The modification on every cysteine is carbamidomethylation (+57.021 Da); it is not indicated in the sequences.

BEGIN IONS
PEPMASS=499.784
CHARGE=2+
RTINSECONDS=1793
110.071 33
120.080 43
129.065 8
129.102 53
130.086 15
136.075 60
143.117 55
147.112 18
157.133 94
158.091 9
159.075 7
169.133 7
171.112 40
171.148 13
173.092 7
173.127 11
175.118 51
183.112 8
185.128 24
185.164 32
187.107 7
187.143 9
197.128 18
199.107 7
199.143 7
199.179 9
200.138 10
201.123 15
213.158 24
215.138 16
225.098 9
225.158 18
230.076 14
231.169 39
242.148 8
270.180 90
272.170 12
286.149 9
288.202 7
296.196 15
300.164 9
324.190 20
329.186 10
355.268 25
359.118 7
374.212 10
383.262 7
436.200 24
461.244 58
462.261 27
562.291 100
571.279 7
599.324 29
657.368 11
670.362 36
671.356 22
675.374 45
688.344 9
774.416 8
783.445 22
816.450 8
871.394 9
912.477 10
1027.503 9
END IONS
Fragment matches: y1-NH3+ 158.09 | y1+ 175.12 | a2+ 197.13 | y2-NH3+ 286.15 | a3+ 296.20 | b3+ 324.19 | y6-H2O++ 329.19 | y3+ 374.21 | y4+ 461.24 | y5+ 562.29 | y6-H2O+ 657.37 | y6+ 675.37
What it could be:
  (-17.03)-QLVLTSAQR: 99%
Monoisotopic mass: 997.5556 Da; Intensity explained: 24%; Bond coverage: 5 of 8; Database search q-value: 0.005
Looks chimeric with: ALGLNDELAHSSIR/3 at m/z 499.27, with b2+ 185.13 | b3+ 242.15 | y2+ 288.20 | y4+ 462.26 | y5+ 599.32 | y6+ 670.36 | y7+ 783.45

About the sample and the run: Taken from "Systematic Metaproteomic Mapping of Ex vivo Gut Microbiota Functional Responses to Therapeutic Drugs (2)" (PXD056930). Sample details: organism: human gut metagenome; material: feces (ex vivo cultured gut microbiota). Protein digestion was performed with trypsin. The spectra come from Orbitrap Exploris 480, and fragmentation was by HCD.